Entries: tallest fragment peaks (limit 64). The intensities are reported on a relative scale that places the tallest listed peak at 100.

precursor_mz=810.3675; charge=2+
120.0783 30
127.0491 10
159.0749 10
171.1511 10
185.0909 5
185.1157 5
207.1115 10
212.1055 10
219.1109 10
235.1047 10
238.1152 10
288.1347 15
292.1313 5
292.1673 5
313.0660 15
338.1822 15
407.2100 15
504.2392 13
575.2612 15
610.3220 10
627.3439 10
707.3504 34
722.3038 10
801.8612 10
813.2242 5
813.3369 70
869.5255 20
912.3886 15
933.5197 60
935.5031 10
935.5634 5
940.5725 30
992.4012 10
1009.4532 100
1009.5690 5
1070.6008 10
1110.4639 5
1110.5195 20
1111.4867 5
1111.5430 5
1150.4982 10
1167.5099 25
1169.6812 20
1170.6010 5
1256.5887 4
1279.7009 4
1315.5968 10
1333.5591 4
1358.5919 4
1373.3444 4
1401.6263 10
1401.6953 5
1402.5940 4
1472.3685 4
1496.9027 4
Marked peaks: 338.1822 -> y2; 813.3369 -> y7; 912.3886 -> y8; 1009.4532 -> y9; 1110.5195 -> y10; 1167.5099 -> y11; 1401.6263 -> y13; 219.1109 -> b2; 1111.4867 -> b11; 575.2612 -> y11-18^2; 288.1347 -> b3-18; 1150.4982 -> b12-18; 801.8612 -> precursor-17^2; 159.0749 -> int. AS; 292.1313 -> int. SFG; 120.0783 -> immonium F
Proposed peptides:
1. FASFGTPVGSC(+57.02)GNYR [99%]
Modified residues: carbamidomethylation on C11
Theoretical neutral mass: 1618.7198 Da
Mass error: +0.4 ppm
Cleavages seen: 8 of 14
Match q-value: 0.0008
Measured neutral mass: 1618.720 Da
Order not fixed by the main ion series: F1-A2, S3-F4, G9-C11, G12-N13, Y14-R15

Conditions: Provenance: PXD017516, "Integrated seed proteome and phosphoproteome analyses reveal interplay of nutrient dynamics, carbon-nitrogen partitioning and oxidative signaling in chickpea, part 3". Derived from Cicer arietinum. The peptides result from digestion with trypsin. The measurements were made on TripleTOF 6600.